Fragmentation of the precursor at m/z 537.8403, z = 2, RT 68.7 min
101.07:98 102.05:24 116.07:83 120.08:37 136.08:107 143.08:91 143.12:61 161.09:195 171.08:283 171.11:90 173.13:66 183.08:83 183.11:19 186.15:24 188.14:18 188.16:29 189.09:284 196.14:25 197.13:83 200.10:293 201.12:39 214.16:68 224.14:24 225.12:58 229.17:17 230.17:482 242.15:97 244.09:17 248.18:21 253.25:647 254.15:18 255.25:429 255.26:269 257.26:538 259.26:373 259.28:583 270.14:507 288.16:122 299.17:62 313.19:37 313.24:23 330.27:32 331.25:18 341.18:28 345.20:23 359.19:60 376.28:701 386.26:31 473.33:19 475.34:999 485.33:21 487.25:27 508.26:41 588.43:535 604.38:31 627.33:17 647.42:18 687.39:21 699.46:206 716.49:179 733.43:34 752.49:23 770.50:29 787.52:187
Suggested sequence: STVAQIVK(tmt)
Assignment confidence: 0.99
Modifications: a TMT 6/10/11-plex tag on K8
Calculated monoisotopic mass: 1073.6647 Da
Precursor error: +1.2 ppm
Intensity explained: 59%
Backbone bonds with an ion: 6 of 7
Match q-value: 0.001
Protein: ATP synthase subunit alpha (MGAL_10B056553, A0A8B6CRC1)
Protein's organism: Mytilus galloprovincialis
Peak annotations: y1 376.28, y2 475.34, y3 588.43, y4 716.49, y5 787.52, b2 189.09, b3 288.16, b4 359.19, b5 487.25, y4-17 699.46, y5-17 770.50, b2-18 171.08, b3-18 270.14, b4-18 341.18, a2 161.09, int. VA-28 143.12, int. VA 171.11, int. TV-28 173.13, int. TV-18 183.11, int. AQ 200.10, int. TV 201.12, int. QI-28 214.16, int. QI 242.15, int. VAQ 299.17, int. AQI 313.19, imm Q 101.07, intact tag 230.17

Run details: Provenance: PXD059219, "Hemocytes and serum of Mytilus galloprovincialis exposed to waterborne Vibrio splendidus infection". The sample was prepared from Mytilus galloprovincialis. Sample details: run type: fraction series; material: hemocytes; tmt mix: 5 control and 5 Vibrio splendidus infected pools; fraction: high pH fraction 3. Proteins were digested with trypsin. Spectrometer: LTQ Orbitrap Elite.